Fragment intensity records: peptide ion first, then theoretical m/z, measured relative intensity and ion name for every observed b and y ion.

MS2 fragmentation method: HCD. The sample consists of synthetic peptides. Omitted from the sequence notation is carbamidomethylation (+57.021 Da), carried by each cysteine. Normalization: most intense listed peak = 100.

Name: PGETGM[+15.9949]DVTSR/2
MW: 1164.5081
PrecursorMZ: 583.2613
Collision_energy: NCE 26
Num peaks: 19
155.08 55 b2
175.12 17 y1
262.15 9 y2
284.12 98 b3
363.20 49 y3
385.17 54 b4
462.27 62 y4
506.22 8 y9^2
534.73 23 y10^2
577.29 46 y5
589.23 7 b6
704.26 46 b7
724.33 19 y6
781.35 95 y7
803.32 11 b8
882.40 100 y8
991.40 8 b10
1011.44 41 y9
1068.46 95 y10

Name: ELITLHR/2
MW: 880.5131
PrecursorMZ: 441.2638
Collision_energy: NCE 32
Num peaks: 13
175.12 23 y1
243.13 20 b2
263.66 7 y4^2
312.18 23 y2
320.20 6 y5^2
356.22 1 b3
376.74 1 y6^2
425.26 30 y3
457.27 1 b4
526.31 100 y4
639.39 57 y5
707.41 1 b6
752.48 3 y6

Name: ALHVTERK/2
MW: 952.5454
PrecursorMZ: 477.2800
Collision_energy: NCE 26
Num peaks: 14
147.11 4 y1
185.13 3 b2
303.21 3 y2
322.19 29 b3
385.22 100 y6^2
404.23 3 b7^2
421.26 7 b4
432.26 3 y3
441.76 7 y7^2
522.30 1 b5
533.30 26 y4
632.37 36 y5
769.43 12 y6
807.45 1 b7

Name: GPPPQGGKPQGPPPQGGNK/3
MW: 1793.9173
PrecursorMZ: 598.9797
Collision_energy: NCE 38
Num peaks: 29
147.11 6 y1
155.08 100 b2
252.13 15 y5^2
252.13 15 b3
261.16 6 y2
318.18 6 y3
349.19 4 y7^2
349.19 4 b4
375.20 17 y4
397.71 4 y8^2
472.75 5 b10^2
477.25 4 b5
503.26 2 y5
538.78 5 y11^2
600.31 23 y6
631.34 3 y13^2
659.85 12 y14^2
697.36 33 y7
719.38 3 b8
723.88 5 y15^2
772.40 56 y16^2
794.42 27 y8
820.93 78 y17^2
851.44 26 y9
944.49 8 b10
1076.55 40 y11
1204.64 2 y12
1318.69 10 y14
1543.80 2 y16

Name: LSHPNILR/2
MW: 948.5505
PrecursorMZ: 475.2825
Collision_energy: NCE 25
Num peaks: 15
175.12 4 y1
201.12 3 b2
288.20 1 y2
306.70 3 y5^2
338.18 28 b3
375.22 76 y6^2
401.29 1 y3
418.74 20 y7^2
515.33 3 y4
549.28 1 b5
612.38 100 y5
662.36 1 b6
749.44 8 y6
775.45 2 b7
836.47 2 y7

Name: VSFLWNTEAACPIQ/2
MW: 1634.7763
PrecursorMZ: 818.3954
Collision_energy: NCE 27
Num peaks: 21
147.08 64 y1
187.11 1 b2
260.16 11 y2
334.18 8 b3
357.21 100 y3
447.26 6 b4
517.24 29 y4
588.28 4 y5
633.34 7 b5
659.32 9 y6
747.38 6 b6
788.36 4 y7
848.43 3 b7
889.41 4 y8
977.47 7 b8
1003.45 5 y9
1048.51 7 b9
1119.55 12 b10
1189.53 7 y10
1279.58 16 b11
1489.71 3 b13

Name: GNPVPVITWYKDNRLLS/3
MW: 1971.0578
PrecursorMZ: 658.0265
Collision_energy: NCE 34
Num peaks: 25
106.05 3 y1
172.07 37 b2
219.13 2 y2
269.12 35 b3
368.19 10 b4
423.25 2 y7^2
488.32 2 y4
504.78 3 y8^2
597.82 8 y9^2
602.36 27 y5
628.35 1 b11^2
648.34 15 y10^2
704.88 27 y11^2
717.39 16 y6
754.42 10 y12^2
802.94 100 y13^2
845.48 20 y7
852.48 7 y14^2
901.00 4 y15^2
1008.55 25 y8
1194.63 17 y9
1295.67 22 y10
1408.76 8 y11
1507.83 1 y12
1604.88 3 y13